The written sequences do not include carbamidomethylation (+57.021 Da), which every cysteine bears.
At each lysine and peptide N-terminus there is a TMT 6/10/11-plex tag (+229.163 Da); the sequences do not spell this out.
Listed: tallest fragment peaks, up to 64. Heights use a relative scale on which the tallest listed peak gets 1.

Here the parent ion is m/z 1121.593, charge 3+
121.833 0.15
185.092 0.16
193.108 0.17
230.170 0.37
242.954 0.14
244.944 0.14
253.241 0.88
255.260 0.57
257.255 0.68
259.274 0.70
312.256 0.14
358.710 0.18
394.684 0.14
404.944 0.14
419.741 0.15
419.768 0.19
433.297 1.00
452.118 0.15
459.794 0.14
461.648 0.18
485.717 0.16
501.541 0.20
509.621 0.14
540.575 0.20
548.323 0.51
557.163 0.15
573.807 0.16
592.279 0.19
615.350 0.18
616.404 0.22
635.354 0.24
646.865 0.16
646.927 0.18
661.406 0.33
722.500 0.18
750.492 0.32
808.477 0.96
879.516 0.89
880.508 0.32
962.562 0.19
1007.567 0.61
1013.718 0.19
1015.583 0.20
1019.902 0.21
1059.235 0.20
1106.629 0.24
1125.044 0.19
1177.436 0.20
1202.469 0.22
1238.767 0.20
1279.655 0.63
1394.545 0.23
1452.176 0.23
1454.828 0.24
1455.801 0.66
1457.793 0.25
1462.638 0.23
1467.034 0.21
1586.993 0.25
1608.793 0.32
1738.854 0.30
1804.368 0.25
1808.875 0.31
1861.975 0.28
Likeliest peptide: YKPDSDDLSEEAVTTFVQAFLDGK
Estimated probability: 0.99
Formula: C143[13C]12H239N30[15N]3O49
Theoretical neutral mass: 3361.7538 Da
Bonds covered: 13 of 23
Identified fragments: y2 = 433.297; y3 = 548.323; y4 = 661.406; y5 = 808.477; y6 = 879.516; y7 = 1007.567; y8 = 1106.629; y11 = 1455.801; b2 = 750.492; b4 = 962.562; b7 = 1279.655; b10 = 1608.793; b12 = 1808.875; b6-H2O²⁺ = 573.807; a2 = 722.500; whole tag = 230.170

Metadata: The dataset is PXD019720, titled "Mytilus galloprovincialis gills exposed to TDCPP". In terms of species, the sample is from Mytilus galloprovincialis. The sample: run type: fraction series; material: gills; mixed conditions: control, solvent control (acetone) and TDCPP 10 µg/L at 7 and 28 days; extract: high pH reversed-phase peptide fraction; fraction: fraction 7. Proteins were cut into peptides with trypsin. Mass spectrometer used: LTQ Orbitrap Elite.